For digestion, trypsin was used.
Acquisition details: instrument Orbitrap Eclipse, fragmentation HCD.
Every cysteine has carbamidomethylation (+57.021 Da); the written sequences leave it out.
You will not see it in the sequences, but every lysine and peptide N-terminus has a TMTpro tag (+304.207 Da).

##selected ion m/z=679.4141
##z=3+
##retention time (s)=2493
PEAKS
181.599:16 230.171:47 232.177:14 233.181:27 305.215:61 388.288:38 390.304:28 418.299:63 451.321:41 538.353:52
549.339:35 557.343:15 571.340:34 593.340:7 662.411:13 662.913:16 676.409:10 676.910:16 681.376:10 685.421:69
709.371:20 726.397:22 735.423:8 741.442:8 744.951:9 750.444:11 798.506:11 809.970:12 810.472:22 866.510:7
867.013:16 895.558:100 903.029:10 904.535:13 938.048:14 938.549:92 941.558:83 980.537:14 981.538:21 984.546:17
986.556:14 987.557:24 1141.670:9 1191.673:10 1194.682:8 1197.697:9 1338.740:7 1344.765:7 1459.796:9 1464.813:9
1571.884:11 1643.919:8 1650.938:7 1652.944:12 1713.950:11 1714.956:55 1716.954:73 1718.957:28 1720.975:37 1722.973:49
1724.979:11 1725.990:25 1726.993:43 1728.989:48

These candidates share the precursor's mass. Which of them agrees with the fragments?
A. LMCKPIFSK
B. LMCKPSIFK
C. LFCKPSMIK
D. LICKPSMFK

A, LMCKPIFSK. b and y ion matches: 12 for A, 9 for B, 3 for C and 3 for D.

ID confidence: secure
Explained peaks: y5 = 895.558, y3 = 685.421, b1 = 418.299, whole tag = 305.215, y2 = 538.353, y1 = 451.321, b2 = 549.339, b4++ = 571.340, a1 = 390.304, y8++ iso1 = 810.472, b3 = 709.371, y8++ = 809.970, y4 = 798.506, a3 = 681.376, b6++ = 676.409, b4 = 1141.670